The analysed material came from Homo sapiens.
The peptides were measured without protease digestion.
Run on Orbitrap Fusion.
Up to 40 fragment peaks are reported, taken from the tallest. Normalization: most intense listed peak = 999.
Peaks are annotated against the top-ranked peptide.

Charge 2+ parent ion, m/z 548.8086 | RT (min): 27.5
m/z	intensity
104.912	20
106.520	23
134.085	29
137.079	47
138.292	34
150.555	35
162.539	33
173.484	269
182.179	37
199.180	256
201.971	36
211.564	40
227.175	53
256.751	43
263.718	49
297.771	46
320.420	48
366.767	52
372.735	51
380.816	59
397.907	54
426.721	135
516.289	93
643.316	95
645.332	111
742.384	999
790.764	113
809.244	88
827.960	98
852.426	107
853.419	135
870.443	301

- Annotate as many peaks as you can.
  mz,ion
742.384,y6
870.443,y7
199.180,a2
426.721,y7-H2O^2
853.419,y7-NH3
645.332,y5
852.426,y7-H2O
516.289,y4
227.175,b2

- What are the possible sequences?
  IIQPEQRNV, 0.99

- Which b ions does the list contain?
  b2.

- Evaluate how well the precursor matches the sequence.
  The theoretical value, m/z 548.8091, yields a relative error of -0.9 ppm.

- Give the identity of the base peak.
  m/z 742.384 represents y6, namely the last 6 residues (PEQRNV), charge 1+.

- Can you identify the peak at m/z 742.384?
  The signal at m/z 742.384 is annotated y6: the last 6 residues (PEQRNV), charge 1+.